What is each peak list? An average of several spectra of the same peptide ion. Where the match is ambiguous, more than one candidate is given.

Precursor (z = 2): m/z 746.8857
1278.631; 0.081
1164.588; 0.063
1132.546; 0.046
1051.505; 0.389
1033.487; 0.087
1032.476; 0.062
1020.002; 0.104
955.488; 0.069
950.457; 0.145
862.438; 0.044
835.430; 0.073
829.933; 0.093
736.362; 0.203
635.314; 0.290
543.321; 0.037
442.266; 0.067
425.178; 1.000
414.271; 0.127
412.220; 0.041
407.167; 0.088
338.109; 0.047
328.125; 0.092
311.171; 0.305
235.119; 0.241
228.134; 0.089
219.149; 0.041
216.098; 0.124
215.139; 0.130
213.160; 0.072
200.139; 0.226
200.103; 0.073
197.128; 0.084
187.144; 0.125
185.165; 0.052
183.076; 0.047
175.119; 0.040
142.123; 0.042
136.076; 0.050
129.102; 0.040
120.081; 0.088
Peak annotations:
328.125 y3
425.178 y4
635.314 y6
736.362 y7
835.430 y8
950.457 y9
1051.505 y10
1164.588 y11
1278.631 y12
215.139 b2
442.266 b4
407.167 y4-H2O
1033.487 y10-H2O
197.128 b2-H2O
311.171 b3-H2O
187.144 a2
414.271 a4
200.139 int(NI-CO)
216.098 int(TN)
228.134 int(NI)
235.119 int(PH)
Matches: {"ITNITDVTPIPHN(+0.98)G": "confident"}
Modifications: deamidation on N13 | Elemental formula: C65H105N17O23 | Monoisotopic mass: 1491.7569 Da | Share of listed intensity explained: 79% | Cleavages seen: 9 of 13 | Protein match: Small ribosomal subunit protein uS11 (rpsK, P0A7R9) | Organism: Escherichia coli | Stretches of unproven order: I1-T2, P9-I10, H12-G14

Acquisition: Taxon: Escherichia coli. Dissociation method: HCD.